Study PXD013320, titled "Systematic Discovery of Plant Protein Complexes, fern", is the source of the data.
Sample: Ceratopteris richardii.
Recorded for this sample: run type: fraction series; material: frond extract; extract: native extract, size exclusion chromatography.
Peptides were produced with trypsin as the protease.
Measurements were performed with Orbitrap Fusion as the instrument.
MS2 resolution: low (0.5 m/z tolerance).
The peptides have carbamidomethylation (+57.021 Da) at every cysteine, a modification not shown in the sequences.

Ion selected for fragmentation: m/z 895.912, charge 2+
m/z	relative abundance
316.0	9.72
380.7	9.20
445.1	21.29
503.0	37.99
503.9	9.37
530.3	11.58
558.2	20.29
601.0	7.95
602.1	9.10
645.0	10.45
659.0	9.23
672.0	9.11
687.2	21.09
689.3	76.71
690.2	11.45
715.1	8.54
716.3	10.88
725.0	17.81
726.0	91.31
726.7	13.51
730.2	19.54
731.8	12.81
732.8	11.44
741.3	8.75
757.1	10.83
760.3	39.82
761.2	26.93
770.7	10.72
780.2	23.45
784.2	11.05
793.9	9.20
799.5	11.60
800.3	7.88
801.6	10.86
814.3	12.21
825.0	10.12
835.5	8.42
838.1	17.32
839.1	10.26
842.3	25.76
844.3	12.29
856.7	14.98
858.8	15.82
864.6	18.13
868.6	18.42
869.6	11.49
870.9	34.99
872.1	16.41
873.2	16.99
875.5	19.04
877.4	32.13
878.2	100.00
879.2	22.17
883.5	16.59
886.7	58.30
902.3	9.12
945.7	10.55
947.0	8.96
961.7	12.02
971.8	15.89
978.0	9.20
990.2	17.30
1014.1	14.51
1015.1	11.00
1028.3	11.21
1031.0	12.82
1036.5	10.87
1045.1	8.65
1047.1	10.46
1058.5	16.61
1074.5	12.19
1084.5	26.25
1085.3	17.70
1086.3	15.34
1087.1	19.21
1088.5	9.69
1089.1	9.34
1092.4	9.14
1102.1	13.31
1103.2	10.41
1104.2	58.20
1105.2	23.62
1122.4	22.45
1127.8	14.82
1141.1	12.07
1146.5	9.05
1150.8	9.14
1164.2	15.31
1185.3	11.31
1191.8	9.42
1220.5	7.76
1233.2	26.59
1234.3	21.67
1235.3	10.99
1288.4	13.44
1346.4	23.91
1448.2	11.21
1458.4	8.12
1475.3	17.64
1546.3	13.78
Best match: WEEIENTEASVQEAR
Assignment confidence: confident, 99%
Elemental formula: C75H115N21O30
Share of listed intensity explained: 30%
Species: Ceratopteris richardii
Assigned peaks: 689.3: y6; 886.7: parent-H2O^2; 1104.2: y10; 760.3: y7; 503.0: y4; 1233.2: y11; 1346.4: y12; 1105.2: y10 M+1; 1234.3: y11 M+1; 445.1: b3; 687.2: b5; 558.2: b4; 990.2: y9; 1288.4: b11; 690.2: y6 M+1; 784.2: b6-NH3; 316.0: b2; 503.9: y4 M+1; 380.7: y7^2; 902.3: b7; 602.1: y5